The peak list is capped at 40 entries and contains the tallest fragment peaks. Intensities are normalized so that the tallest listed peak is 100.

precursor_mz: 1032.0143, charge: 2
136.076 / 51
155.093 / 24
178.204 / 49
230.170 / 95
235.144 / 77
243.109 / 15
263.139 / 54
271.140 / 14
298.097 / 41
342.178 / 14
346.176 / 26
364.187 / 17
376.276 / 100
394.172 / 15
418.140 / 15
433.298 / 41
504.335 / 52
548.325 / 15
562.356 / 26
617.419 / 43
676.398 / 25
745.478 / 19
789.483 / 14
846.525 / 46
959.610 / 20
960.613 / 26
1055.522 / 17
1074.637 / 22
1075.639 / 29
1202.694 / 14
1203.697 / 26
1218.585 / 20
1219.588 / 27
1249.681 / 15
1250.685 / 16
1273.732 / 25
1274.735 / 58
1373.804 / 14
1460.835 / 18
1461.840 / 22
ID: HC[Carbamidomethyl]QEFLGSSEVINWK[TMT6plex] - 90%
Precursor mass error: -0.2 ppm; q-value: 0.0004; Source protein: Glycine N-acyltransferase-like protein Keg1 (Keg1, Q9DCY0); Species: Mus musculus; Measured neutral mass: 2062.014 Da; Residues the ladder does not order: H1-C2, Q3-V11
Annotated peaks: y1 at 376.276, whole tag at 230.170, b2 at 298.097, y2 at 562.356, y3 at 676.398, y4 at 789.483

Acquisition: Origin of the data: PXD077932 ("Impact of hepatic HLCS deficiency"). The sample under study is from Mus musculus. Protease used: trypsin. Note that the data were acquired on Orbitrap Fusion Lumos with HCD fragmentation.